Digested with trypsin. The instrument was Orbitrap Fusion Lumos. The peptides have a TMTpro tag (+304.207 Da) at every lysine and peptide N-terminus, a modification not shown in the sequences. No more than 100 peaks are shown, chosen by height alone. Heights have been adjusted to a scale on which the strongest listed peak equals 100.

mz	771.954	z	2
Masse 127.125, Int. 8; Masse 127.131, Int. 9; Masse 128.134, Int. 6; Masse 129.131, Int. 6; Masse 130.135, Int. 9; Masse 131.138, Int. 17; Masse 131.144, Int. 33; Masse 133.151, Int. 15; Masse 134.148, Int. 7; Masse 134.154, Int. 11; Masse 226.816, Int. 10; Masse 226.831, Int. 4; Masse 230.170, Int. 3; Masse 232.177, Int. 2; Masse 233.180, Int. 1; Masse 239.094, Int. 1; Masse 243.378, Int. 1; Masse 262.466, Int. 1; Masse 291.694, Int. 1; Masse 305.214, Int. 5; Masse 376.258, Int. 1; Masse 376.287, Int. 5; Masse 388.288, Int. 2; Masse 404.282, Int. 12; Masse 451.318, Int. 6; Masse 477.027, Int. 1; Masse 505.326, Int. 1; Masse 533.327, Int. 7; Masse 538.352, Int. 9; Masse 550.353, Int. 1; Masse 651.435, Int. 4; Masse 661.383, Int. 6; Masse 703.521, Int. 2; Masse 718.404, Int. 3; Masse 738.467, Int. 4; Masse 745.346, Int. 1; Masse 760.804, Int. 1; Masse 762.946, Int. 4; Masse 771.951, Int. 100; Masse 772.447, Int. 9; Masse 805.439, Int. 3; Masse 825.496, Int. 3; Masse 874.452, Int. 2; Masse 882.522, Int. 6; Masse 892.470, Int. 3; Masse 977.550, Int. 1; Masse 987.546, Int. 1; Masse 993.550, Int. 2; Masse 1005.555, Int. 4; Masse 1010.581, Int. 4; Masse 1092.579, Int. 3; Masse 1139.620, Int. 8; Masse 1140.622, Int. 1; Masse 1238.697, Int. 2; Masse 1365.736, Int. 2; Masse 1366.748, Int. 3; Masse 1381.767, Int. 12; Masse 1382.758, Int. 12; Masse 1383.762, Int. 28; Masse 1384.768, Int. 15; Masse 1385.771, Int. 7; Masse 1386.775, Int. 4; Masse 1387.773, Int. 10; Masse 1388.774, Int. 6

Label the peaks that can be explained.
m/z 451.318: y1
m/z 538.352: y2
m/z 651.435: y3
m/z 738.467: y4
m/z 825.496: y5
m/z 882.522: y6
m/z 1010.581: y7
m/z 1139.620: y8
m/z 404.282: b1
m/z 533.327: b2
m/z 661.383: b3
m/z 718.404: b4
m/z 805.439: b5
m/z 892.470: b6
m/z 1005.555: b7
m/z 1092.579: b8
m/z 993.550: y7-NH3
m/z 874.452: b6-H2O
m/z 987.546: b7-H2O
m/z 376.287: a1
m/z 505.326: a2
m/z 762.946: precursor-H2O²⁺
m/z 771.951: precursor²⁺
m/z 305.214: whole tag
m/z 127.125: tag reporter
m/z 127.131: tag reporter
m/z 128.134: tag reporter
m/z 129.131: tag reporter
m/z 130.135: tag reporter
m/z 131.138: tag reporter
m/z 131.144: tag reporter
m/z 133.151: tag reporter
m/z 134.148: tag reporter
m/z 134.154: tag reporter
m/z 772.447: precursor²⁺ isotope
m/z 1140.622: y8 isotope

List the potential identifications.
{"VEQGSSISK": "confident, 99%"}

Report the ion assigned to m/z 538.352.
m/z 538.352 represents y2, namely the last 2 residues (SK), charge 1+.

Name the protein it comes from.
Methyl-accepting chemotaxis protein (mcpA, Q6MJE7), residues 627 to 635.

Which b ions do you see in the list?
b1, b2, b3, b4, b5, b6, b7 and b8.

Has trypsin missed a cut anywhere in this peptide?
Missed sites: 0.